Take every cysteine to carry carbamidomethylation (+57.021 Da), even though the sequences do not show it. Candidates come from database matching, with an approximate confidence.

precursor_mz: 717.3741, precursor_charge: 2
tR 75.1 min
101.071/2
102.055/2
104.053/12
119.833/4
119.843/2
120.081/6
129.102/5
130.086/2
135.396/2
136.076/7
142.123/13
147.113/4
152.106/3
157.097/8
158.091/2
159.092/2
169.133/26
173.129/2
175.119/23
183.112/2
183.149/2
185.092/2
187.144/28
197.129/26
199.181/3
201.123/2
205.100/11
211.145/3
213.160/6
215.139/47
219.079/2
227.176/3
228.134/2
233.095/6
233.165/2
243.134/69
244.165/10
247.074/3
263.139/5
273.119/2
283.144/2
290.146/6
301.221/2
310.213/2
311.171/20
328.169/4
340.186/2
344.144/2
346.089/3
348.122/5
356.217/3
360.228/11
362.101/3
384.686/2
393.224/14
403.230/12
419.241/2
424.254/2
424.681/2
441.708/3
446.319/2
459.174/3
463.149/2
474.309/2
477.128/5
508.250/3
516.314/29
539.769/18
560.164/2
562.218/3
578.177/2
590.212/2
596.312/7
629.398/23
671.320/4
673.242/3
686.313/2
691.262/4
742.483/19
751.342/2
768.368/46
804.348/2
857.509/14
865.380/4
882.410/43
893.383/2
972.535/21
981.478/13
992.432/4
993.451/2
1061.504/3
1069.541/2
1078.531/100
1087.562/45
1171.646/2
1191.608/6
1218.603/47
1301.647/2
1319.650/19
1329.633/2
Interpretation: LEIPVNPYDAFR
Match confidence: firm
Monoisotopic mass: 1432.7351 Da
Share of listed intensity explained: 52%
Source protein: FeS assembly protein SufD (sufD, D8DXH6)
Observed mass: 1432.734 Da
Stretches of unproven order: L1-E2, A10-F11
Peak assignments: 175.12 y1 | 393.22 y3 | 508.25 y4 | 671.32 y5 | 768.37 y6 | 384.69 y6^2 | 882.41 y7 | 441.71 y7^2 | 981.48 y8 | 1078.53 y9 | 539.77 y9^2 | 1191.61 y10 | 596.31 y10^2 | 243.13 b2 | 356.22 b3 | 158.09 y1-NH3 | 751.34 y6-NH3 | 865.38 y7-NH3 | 1061.50 y9-NH3 | 215.14 a2 | 169.13 internal PV-CO | 183.15 internal IP-CO | 197.13 internal PV | 211.15 internal IP | 310.21 internal IPV | 311.17 internal PVN | 340.19 internal EIP | 424.25 internal IPVN | 686.31 internal PVNPYD | 102.06 E immonium | 120.08 F immonium | 136.08 Y immonium

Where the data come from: Organism: Segatella baroniae B14. Experimental condition: strain: B14; material: cells; medium: M2-B. For digestion, trypsin was used. These are HCD spectra acquired on Q Exactive HF.